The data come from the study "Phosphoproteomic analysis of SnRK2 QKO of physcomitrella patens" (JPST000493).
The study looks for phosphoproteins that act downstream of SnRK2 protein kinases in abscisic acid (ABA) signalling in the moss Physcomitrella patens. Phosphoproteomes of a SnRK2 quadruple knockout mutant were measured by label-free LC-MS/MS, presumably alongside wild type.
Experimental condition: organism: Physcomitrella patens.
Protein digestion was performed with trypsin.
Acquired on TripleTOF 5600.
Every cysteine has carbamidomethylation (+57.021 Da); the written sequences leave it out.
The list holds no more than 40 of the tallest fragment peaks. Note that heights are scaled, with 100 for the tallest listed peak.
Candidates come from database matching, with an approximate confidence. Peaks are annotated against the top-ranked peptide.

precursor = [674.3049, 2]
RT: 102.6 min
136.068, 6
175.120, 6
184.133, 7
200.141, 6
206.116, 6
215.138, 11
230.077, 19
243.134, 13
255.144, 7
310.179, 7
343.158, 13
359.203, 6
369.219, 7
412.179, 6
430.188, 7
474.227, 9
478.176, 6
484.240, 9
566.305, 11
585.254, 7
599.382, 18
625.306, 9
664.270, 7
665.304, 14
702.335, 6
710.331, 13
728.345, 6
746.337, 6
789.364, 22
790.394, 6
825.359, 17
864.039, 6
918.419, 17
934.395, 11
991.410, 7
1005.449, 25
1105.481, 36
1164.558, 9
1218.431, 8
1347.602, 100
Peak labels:
| m/z | ion |
|---|---|
| 175.120 | y1 |
| 359.203 | y3 |
| 474.227 | y4 |
| 702.335 | y6 |
| 789.364 | y7 |
| 918.419 | y8 |
| 1005.449 | y9 |
| 230.077 | b2 |
| 343.158 | b3 |
| 430.188 | b4 |
| 255.144 | y2-17 |
| 585.254 | y5-18 |
| 412.179 | b4-18 |
| 665.304 | p-18^2+ |
| 1347.602 | p |
Best match: DNLSESVEDSPR
ID confidence: secure, 99%
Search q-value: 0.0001
Residues whose order the peaks leave open: D1-N2, V7-E8, S10-P11